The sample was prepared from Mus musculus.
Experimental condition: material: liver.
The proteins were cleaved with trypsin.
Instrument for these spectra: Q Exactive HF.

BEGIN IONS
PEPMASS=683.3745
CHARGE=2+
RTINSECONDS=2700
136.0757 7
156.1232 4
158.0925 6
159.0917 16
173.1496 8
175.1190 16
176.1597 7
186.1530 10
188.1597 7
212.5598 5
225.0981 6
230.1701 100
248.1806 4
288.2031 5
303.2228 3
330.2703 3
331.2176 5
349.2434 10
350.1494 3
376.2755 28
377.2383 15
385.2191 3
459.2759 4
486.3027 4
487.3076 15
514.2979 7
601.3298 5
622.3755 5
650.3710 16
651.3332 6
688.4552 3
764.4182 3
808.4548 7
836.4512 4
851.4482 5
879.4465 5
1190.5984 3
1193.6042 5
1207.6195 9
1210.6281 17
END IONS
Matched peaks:
136.0757 → immonium Y
158.0925 → y1-NH3
159.0917 → immonium W
175.1190 → y1
230.1701 → intact tag
288.2031 → y2
330.2703 → a1
385.2191 → y3-NH3
487.3076 → b2
622.3755 → a3
650.3710 → b3
808.4548 → a4
836.4512 → b4
879.4465 → y6
Plausible peptides: {"K[TMT6plex]EYWQNLR": "favoured, 75%", "[TMT6plex]-KEYWQNLR": "outside chance, 5%"}
Same sequence; the site is what is uncertain.
Precursor neutral mass: 1364.734 Da